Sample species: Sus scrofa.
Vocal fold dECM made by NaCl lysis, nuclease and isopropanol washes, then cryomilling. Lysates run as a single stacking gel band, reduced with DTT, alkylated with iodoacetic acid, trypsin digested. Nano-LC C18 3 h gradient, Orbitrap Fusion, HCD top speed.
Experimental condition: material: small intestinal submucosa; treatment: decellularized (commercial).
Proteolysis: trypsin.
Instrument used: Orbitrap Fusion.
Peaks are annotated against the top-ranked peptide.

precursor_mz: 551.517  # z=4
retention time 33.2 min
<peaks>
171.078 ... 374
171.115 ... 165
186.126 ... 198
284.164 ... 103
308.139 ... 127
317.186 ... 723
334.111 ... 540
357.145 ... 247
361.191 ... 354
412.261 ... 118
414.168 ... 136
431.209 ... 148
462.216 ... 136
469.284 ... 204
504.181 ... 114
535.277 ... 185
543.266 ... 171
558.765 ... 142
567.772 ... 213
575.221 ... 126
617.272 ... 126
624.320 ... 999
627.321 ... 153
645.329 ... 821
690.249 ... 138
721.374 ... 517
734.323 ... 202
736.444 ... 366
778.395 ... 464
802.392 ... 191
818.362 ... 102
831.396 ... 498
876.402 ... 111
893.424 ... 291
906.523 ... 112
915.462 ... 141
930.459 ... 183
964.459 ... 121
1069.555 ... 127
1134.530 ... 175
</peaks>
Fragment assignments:
mz,ion
171.078,b2
171.115,int LG
186.126,y2-H2O
284.164,b3
308.139,int P(ox)GH
317.186,y3
357.145,int P(ox)GAD
361.191,y7²⁺
412.261,int P(ox)LGK
414.168,int P(ox)GADG
469.284,b5
535.277,b11²⁺
558.765,y12-H2O²⁺
567.772,y12²⁺
624.320,y6
721.374,y7
778.395,y8
876.402,y9-NH3
893.424,y9
964.459,y10
1069.555,b11
1134.530,y12
Sequences that fit:
#1 GP(ox)LGKP(ox)GLP(ox)GM(ox)P(ox)GADGPP(ox)GHP(ox)GK, speculative
Measured neutral mass: 2202.039 Da